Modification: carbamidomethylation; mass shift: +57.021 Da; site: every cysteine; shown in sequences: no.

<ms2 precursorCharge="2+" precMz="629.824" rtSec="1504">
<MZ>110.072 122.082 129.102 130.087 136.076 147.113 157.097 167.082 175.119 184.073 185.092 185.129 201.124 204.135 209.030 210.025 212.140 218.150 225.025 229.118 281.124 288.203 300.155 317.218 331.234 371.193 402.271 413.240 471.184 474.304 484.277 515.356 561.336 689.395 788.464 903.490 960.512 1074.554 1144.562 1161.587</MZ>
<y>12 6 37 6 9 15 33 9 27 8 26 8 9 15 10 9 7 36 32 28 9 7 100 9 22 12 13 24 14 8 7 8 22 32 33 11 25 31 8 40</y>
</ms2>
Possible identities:
1. PSNGDVQSSVIR, probability 99%
Calculated mass: 1257.6313 Da; Share of listed intensity explained: 43%; Measured neutral mass: 1257.633 Da; Order not shown by the fragments: S9-V10
Explained peaks: {"1161.587": "y11", "157.097": "a2", "788.464": "y7", "689.395": "y6", "1074.554": "y10", "175.119": "y1", "185.092": "b2", "960.512": "y9", "561.336": "y5", "471.184": "b5", "903.490": "y8", "281.124": "b3-H2O", "167.082": "b2-H2O", "1144.562": "y11-NH3", "474.304": "y4", "288.203": "y2"}

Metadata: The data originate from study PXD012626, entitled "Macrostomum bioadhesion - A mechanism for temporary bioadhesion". In terms of species, the sample is from Macrostomum lignano. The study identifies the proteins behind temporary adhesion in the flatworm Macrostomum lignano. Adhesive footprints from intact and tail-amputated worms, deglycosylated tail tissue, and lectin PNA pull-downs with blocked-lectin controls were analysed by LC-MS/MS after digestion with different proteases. Experimental condition: strain: DV1. Proteolysis was carried out with trypsin. Mass spectrometer: Q Exactive. Fragmentation method: HCD.